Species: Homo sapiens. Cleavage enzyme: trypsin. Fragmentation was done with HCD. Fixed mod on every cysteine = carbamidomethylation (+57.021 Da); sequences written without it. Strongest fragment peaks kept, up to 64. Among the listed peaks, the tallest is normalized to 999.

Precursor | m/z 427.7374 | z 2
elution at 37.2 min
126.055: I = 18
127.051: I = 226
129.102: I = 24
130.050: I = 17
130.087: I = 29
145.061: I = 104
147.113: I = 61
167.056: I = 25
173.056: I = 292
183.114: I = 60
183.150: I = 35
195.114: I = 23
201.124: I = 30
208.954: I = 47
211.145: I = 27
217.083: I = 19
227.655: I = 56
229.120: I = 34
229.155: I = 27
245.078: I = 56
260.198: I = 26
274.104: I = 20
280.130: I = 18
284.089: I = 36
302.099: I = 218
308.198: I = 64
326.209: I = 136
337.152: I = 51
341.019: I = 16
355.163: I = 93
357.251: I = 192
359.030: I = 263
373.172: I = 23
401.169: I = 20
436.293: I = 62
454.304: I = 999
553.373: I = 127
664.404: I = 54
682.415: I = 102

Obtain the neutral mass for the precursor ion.
Multiplying (m/z − 1.00728) by 2 gives a neutral mass of 853.460 Da.

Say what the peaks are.
147.11,y1+
260.20,y2+
357.25,y3+
454.30,y4+
227.66,y4++
553.37,y5+
682.42,y6+
173.06,b2+
302.10,b3+
401.17,b4+
129.10,y1-H2O+
130.09,y1-NH3+
436.29,y4-H2O+
664.40,y6-H2O+
284.09,b3-H2O+
145.06,a2+
274.10,a3+
373.17,a4+
183.15,int. PI-CO
195.11,int. PP
201.12,int. EV-CO
211.15,int. PI
217.08,int. DE-CO
229.12,int. EV
245.08,int. DE
308.20,int. PPI

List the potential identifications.
GDEVPPIK
Conf.: firm